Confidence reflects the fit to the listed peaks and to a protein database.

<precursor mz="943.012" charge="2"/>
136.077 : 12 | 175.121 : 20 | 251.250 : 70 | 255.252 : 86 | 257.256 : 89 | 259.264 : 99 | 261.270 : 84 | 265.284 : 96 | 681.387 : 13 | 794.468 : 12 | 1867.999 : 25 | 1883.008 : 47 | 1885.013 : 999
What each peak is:
ion	m/z
Imm-Y	136.08
y1	175.12
b3	681.39
b4	794.47
prec	1885.01
Peptide: (tmtpro)-YNVLGAETVLSQMR [low, 60%]
Precursor neutral mass: 1884.009 Da

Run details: The sample was obtained from Cricetulus griseus. The sample: run type: fraction series; strain: CHO-K1 GS; material: cells; extract: tryptic peptides, high pH reversed-phase fraction; fraction: fraction 3. Digest: trypsin. Instrument: timsTOF Pro.